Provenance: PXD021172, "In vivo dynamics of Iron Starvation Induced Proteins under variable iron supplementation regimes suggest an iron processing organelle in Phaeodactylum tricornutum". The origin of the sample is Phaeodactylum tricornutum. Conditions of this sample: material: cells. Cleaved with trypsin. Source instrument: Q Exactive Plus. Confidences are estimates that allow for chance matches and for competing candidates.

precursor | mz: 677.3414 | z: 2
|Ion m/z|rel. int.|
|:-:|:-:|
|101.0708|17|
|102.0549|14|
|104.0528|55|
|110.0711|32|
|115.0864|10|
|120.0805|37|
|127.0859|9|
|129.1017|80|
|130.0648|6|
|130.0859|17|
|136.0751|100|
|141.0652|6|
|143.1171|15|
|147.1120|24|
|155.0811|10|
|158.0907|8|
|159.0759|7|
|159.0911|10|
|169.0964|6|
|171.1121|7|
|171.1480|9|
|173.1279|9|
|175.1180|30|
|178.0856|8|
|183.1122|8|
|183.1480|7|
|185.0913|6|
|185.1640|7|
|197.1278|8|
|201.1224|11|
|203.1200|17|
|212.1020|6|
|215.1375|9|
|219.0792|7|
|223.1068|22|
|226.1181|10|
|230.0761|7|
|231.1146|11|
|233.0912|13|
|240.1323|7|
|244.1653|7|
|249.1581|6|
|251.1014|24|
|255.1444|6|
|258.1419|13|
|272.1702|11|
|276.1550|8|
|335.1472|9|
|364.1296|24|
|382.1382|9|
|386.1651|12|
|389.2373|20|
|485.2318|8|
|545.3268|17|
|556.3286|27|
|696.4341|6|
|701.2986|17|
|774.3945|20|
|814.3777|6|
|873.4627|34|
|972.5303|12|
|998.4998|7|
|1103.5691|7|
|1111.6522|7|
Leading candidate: YSMVVNDGVIEK, near certain
Modifications: none
Molecular formula: C59H96N14O20S
Monoisotopic mass: 1352.6646 Da
Mass error: +2.7 ppm
Share of listed intensity explained: 57%
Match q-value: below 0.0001
Neutral mass: 1352.668 Da
Order not fixed by the main ion series: Y1-S2, N6-D7, G8-V9
Peaks accounted for:
102.0549,E immonium
104.0528,M immonium
129.1017,y1-H2O
130.0859,y1-NH3
136.0751,Y immonium
147.1120,y1
203.1200,MV-CO internal
219.0792,SM internal
223.1068,a2
230.0761,ND internal
231.1146,MV internal
233.0912,b2-H2O
251.1014,b2
258.1419,y2-H2O
276.1550,y2
364.1296,b3-H2O
382.1382,b3
386.1651,VNDG internal
389.2373,y3
545.3268,y5
774.3945,y7
873.4627,y8
972.5303,y9
1103.5691,y10